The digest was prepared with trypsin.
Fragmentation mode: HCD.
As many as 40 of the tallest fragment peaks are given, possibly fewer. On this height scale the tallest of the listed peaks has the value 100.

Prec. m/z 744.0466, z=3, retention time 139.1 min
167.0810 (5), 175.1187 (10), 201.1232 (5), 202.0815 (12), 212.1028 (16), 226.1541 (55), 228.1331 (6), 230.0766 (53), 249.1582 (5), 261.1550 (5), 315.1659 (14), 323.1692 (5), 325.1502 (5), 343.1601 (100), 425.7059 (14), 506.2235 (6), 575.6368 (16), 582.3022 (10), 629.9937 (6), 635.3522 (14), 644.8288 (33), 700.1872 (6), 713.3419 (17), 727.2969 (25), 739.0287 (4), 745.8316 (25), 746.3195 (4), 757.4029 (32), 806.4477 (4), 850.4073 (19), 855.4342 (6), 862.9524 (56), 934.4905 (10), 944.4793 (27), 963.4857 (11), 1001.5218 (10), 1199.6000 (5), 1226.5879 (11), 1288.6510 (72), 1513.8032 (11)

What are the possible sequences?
{"NDLYPNPKPEVLHMIYMR": "confident, 99%"}

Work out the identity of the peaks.
y1	175.1187
a2	202.0815
PN internal	212.1028
PK internal	226.1541
b2	230.0766
a3	315.1659
b3-H2O	325.1502
b3	343.1601
y6++	425.7059
b4	506.2235
y4	582.3022
y15+++	629.9937
y10++	644.8288
y5	713.3419
y12++	757.4029
y6	850.4073
y14++	862.9524
y15++	944.4793
y7	963.4857
y10	1288.6510
y12	1513.8032